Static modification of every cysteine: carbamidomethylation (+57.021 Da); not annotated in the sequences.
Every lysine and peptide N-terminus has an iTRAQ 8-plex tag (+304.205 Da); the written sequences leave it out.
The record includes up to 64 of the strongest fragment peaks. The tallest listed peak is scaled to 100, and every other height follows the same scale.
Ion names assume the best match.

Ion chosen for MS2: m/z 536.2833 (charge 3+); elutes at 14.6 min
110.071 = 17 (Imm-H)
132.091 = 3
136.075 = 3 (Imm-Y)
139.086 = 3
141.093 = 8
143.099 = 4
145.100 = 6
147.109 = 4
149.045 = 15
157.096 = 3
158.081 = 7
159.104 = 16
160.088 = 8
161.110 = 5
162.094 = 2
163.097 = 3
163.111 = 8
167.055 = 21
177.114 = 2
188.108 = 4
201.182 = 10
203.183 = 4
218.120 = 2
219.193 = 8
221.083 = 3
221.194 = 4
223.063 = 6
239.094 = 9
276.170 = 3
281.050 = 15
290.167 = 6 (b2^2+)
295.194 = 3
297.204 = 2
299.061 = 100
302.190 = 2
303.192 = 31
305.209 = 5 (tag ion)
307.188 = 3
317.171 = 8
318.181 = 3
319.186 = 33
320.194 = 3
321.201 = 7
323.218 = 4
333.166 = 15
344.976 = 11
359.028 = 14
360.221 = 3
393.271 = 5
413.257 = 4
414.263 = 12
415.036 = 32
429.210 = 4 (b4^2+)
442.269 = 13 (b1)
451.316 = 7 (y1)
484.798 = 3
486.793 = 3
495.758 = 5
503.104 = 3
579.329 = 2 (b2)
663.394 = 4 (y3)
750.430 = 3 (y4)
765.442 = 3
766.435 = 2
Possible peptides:
  HHYDSPDK | 90%
Calculated mass: 1605.8361 Da; Mass error: -5.0 ppm; Bonds covered: 5 of 7; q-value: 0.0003; Measured neutral mass: 1605.828 Da

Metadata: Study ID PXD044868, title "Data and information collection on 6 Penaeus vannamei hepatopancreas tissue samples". organism=Penaeus vannamei. Sample conditions: material: hepatopancreas; treatment: white spot syndrome virus infection; time: 12 h post infection. Cleavage enzyme: trypsin. MS instrument: Q Exactive HF.